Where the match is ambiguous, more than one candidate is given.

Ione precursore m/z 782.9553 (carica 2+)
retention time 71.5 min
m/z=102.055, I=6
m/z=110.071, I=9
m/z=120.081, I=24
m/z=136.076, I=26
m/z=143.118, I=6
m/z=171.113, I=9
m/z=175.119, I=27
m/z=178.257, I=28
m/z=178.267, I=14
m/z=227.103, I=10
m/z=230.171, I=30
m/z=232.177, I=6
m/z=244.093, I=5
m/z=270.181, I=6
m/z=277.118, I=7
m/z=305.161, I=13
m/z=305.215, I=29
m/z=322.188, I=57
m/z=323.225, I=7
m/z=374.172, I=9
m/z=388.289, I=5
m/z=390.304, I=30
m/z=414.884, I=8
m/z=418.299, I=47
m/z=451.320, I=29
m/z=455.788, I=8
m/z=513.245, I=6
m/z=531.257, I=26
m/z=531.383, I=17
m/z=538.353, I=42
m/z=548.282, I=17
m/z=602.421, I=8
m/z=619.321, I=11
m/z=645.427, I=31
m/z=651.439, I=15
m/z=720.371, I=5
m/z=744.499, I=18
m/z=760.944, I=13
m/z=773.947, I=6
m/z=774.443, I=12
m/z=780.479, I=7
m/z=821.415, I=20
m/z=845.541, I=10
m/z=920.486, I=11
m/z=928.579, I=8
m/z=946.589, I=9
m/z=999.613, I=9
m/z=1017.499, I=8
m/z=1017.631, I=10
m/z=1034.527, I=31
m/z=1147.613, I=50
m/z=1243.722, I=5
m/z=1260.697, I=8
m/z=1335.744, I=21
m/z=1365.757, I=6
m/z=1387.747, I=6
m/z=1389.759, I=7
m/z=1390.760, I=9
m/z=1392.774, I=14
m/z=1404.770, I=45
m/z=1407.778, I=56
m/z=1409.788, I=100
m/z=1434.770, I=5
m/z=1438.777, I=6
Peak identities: 175.119 y(1); 322.188 y(2); 548.282 y(4); 619.321 y(5); 720.371 y(6); 821.415 y(7); 920.486 y(8); 1034.527 y(9); 1147.613 y(10); 418.299 b(1); 531.383 b(2); 645.427 b(3); 744.499 b(4); 845.541 b(5); 946.589 b(6); 1017.631 b(7); 1243.722 b(9); 305.161 y(2)-NH3; 531.257 y(4)-NH3; 1017.499 y(9)-NH3; 928.579 b(6)-H2O; 999.613 b(7)-H2O; 390.304 a(1); 773.947 precursor-H2O^2; 774.443 precursor-NH3^2; 227.103 PE internal; 277.118 EF internal; 374.172 PEF internal; 102.055 imm E; 120.081 imm F; 305.215 whole tag
Sequence: [+304.2071]-LLNVTTAPEFR (prob. 99%)
Modifications: a TMTpro tag on the N-terminus
Intensity explained: 50%
Cleavages seen: 9 of 10
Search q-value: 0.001
Source protein: Cytochrome b-c1 complex subunit 2, mitochondrial (Uqcrc2, Q9DB77)
Residues: 137-147
Taxon: Mus musculus
Specificity: one end was not made by the enzyme
Order not shown by the fragments: P8-E9

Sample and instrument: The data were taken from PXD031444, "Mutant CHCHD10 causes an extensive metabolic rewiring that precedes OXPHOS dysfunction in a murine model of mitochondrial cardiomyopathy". Sample origin: Mus musculus. Sample details: material: heart. Enzyme: trypsin. Precursors were fragmented using HCD; instrument: Orbitrap Fusion Lumos.